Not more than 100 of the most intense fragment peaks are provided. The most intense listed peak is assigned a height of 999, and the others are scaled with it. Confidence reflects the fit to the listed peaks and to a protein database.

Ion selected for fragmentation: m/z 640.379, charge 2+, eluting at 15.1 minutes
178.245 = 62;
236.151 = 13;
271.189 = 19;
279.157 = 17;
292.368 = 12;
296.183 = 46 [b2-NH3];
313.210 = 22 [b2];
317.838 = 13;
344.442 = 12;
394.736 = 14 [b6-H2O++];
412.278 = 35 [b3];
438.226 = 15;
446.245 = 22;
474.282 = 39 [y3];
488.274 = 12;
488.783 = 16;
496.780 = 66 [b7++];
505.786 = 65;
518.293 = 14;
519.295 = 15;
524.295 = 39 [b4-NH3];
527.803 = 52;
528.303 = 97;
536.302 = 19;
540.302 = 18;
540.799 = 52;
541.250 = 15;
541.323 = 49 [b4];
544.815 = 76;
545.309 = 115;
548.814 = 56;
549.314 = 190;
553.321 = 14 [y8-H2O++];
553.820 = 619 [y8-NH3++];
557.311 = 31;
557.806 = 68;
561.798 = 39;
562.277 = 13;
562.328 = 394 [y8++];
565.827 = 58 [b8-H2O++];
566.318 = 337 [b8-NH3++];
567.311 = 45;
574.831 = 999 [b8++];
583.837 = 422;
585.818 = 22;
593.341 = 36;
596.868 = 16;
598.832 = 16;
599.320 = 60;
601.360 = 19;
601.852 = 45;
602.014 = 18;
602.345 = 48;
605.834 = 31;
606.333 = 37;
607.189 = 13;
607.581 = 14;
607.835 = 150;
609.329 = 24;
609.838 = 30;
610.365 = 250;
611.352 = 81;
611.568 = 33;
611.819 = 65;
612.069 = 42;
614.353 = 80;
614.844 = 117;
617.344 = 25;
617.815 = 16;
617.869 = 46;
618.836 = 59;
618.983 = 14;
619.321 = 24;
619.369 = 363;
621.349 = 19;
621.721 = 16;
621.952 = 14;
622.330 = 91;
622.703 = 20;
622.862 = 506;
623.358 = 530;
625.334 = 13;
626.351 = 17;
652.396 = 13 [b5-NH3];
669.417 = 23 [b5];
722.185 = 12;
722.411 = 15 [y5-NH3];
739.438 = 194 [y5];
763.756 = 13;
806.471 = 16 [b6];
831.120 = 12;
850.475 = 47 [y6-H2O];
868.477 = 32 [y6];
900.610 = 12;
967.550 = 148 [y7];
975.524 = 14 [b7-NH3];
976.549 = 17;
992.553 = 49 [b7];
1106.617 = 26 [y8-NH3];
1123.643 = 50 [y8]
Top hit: RRVEKHWRL
Reliability: 0.99
Modified residues: none
Formula: C57H94N22O12
Theoretical neutral mass: 1278.7422 Da
Matched intensity: 42%
Backbone bonds with an ion: 8 of 8
Precursor neutral mass: 1278.743 Da

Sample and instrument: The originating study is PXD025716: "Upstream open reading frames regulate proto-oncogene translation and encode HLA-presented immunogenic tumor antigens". The sample originates from Homo sapiens. Conditions of this sample: material: CD34-enriched hematopoietic progenitor cells from mobilized blood; clinical group: benign (no hematological malignancy); extract: HLA class I peptides (W6/32 immunoaffinity); method: nano-LC-MS/MS, Orbitrap Fusion Lumos, CID, positive. The experiment did not involve protease digestion of the sample. Fragmentation technique: CID.